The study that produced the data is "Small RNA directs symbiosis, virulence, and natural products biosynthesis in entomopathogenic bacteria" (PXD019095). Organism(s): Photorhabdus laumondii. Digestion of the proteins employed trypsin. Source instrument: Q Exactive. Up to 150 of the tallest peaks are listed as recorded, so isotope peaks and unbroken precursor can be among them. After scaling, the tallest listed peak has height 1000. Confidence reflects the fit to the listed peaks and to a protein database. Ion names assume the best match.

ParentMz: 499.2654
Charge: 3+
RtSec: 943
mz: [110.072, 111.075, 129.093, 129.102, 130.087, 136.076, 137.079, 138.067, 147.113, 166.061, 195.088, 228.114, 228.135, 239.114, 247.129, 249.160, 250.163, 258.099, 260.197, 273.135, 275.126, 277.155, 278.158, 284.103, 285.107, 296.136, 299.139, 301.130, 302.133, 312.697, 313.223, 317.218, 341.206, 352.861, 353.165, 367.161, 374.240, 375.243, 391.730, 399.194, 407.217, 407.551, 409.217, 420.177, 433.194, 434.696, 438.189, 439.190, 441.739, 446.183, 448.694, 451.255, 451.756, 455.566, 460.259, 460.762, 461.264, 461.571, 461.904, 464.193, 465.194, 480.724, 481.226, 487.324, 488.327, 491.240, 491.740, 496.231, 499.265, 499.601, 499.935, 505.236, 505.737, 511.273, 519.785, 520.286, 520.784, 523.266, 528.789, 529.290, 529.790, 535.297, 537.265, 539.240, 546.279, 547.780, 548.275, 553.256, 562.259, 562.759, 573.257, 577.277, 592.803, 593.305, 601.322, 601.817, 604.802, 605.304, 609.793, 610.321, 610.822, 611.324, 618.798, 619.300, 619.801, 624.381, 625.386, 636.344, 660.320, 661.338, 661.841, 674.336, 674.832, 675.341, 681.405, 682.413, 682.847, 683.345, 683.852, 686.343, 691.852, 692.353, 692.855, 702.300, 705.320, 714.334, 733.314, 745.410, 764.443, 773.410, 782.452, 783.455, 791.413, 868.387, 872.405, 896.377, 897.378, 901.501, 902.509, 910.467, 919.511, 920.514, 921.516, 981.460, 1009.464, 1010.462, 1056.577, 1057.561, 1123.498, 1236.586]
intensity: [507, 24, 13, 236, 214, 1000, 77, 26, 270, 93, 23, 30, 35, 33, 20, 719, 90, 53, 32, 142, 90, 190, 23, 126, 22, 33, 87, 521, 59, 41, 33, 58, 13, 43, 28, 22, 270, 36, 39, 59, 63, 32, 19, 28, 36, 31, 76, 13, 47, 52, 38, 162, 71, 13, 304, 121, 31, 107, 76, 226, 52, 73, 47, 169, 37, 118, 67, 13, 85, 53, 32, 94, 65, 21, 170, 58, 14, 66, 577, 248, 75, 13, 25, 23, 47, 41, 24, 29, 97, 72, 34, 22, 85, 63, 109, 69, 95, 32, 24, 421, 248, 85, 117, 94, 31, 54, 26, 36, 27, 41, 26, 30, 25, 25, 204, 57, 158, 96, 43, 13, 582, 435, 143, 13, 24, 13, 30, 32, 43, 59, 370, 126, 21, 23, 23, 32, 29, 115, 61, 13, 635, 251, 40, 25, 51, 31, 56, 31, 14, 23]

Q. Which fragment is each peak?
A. y1 at 147.113 | y2 at 260.197 | y3 at 317.218 | y4 at 374.240 | y5 at 487.324 | y6 at 624.381 | y6^2+ at 312.697 | y7 at 681.405 | y7^2+ at 341.206 | y8 at 782.452 | y8^2+ at 391.730 | y9 at 919.511 | y9^2+ at 460.259 | y10 at 1056.577 | y10^2+ at 528.789 | y10^3+ at 352.861 | y11^2+ at 610.321 | y11^3+ at 407.217 | y12^2+ at 691.852 | y12^3+ at 461.571 | b2 at 277.155 | b4 at 577.277 | b5 at 714.334 | b7 at 872.405 | b8 at 1009.464 | b8^2+ at 505.236 | b11 at 1236.586 | b11^2+ at 618.798 | y1-18 at 129.102 | y1-17 at 130.087 | y8-18 at 764.443 | y9-18 at 901.501 | y9-18^2+ at 451.255 | y10-18^2+ at 519.785 | y12-18^2+ at 682.847 | b6-18^2+ at 399.194 | b8-18^2+ at 496.231 | b11-18^2+ at 609.793 | a2 at 249.160 | a5 at 686.343 | a8 at 981.460 | precursor^3+ at 499.265 | internal GH at 195.088 | internal IGG at 228.135 | internal HT at 239.114 | internal HH-28 at 247.129 | internal YH-28 at 273.135 | internal HH at 275.126 | internal HTG at 296.136 | internal YH at 301.130 | internal TGHI at 409.217 | internal HHTG at 433.194 | internal YHH at 438.189 | internal YYH at 464.193 | internal YHHT at 539.240 | Imm-H at 110.072 | Imm-Y at 136.076 | Imm-H 13C at 111.075 | Imm-Y 13C at 137.079 | a2 13C at 250.163 | b2 13C at 278.158 | internal YH 13C at 302.133 | y4 13C at 375.243 | y11^3+ 13C at 407.551 | internal YHH 13C at 439.190 | y9-18^2+ 13C at 451.756 | y9^2+ 13C at 460.762 | y9^2+ 13C2 at 461.264 | y12^3+ 13C at 461.904 | internal YYH 13C at 465.194 | y5 13C at 488.327 | precursor^3+ 13C at 499.601 | precursor^3+ 13C2 at 499.935 | b8^2+ 13C at 505.737 | y10-18^2+ 13C at 520.286 | y10-18^2+ 13C2 at 520.784 | y10^2+ 13C at 529.290 | y10^2+ 13C2 at 529.790 | y11^2+ 13C at 610.822 | y11^2+ 13C2 at 611.324 | b11^2+ 13C at 619.300 | b11^2+ 13C2 at 619.801 | y6 13C at 625.386 | y7 13C at 682.413 | y12-18^2+ 13C at 683.345 | y12-18^2+ 13C2 at 683.852 | y12^2+ 13C at 692.353 | y12^2+ 13C2 at 692.855 | y8 13C at 783.455 | y9-18 13C at 902.509 | y9 13C at 920.514 | y9 13C2 at 921.516 | b8 13C at 1010.462

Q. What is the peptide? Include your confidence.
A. IYYHHTGHIGGIK [confident]